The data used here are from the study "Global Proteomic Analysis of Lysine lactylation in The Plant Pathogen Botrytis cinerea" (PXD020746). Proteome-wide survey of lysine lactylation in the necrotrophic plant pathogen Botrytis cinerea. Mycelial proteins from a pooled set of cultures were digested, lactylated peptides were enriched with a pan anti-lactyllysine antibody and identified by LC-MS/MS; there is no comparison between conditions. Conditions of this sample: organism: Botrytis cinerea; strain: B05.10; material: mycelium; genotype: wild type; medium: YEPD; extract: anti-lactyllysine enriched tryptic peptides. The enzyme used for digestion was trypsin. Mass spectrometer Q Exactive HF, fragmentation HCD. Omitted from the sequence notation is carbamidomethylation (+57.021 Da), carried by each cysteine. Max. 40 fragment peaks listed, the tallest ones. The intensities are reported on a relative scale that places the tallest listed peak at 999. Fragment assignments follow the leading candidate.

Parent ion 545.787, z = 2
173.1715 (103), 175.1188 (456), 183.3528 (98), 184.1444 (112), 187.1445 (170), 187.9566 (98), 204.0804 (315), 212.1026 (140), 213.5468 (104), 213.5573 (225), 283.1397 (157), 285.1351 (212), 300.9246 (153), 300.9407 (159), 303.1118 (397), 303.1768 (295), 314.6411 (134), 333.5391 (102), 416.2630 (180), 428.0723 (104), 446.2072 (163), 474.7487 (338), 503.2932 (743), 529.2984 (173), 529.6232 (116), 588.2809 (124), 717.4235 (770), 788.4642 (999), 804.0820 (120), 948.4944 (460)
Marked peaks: y1+ +R at 175.1188 | y2+ +Q at 303.1768 | y3+ +L at 416.2630 | y4+ +S at 503.2932 | y5+ +K[+86.0368] at 717.4235 | y6+ +A at 788.4642 | y7+ +C at 948.4944 | y7++ at 474.7487 | b3+ +AAC at 303.1118 | b5+ +AK[+86.0368] at 588.2809 | int. CAK[+86.0368] at 446.2072
Leading candidate: AACAK[+86.0368]SLQR (fairly high)
Modified residues: hydroxyisobutyrylation on K5 | Formula: C44H79N15O15S | Calculated mass: 1089.5601 Da | Explained intensity: 64% | Measured neutral mass: 1089.559 Da | Order not shown by the fragments: none